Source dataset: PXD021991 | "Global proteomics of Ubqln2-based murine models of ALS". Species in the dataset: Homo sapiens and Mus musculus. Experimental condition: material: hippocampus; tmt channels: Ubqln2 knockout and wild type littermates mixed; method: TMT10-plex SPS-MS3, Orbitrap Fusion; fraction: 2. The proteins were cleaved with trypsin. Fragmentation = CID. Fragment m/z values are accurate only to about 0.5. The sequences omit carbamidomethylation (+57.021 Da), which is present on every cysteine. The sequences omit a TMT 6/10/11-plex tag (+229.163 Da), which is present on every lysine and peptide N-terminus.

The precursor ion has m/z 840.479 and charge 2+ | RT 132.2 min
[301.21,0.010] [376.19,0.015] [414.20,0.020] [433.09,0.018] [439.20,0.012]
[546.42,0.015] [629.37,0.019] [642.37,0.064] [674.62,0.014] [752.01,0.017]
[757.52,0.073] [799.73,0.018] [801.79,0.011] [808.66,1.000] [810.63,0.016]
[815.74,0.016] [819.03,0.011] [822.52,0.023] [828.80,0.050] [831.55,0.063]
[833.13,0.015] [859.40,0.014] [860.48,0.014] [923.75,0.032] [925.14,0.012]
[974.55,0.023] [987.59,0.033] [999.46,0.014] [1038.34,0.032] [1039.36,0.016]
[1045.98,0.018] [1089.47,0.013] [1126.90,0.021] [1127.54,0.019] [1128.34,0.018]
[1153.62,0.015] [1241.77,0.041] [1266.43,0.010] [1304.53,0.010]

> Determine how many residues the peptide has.
The peptide has 11 residues.

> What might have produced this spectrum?
AILDDMVM[Oxidation]LGK (very likely, 95%)

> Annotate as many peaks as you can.
414.20 → b2
642.37 → b4
757.52 → b5
831.55 → precursor-H2O²⁺
923.75 → y6
987.59 → b7
1038.34 → y7
1039.36 → y7 13C

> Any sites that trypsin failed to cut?
None.

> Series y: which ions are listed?
y6 and y7.

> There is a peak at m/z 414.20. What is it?
Identity of m/z 414.20: b2 - the first 2 residues (AI), charge 1+.

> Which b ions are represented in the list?
b2, b4, b5 and b7.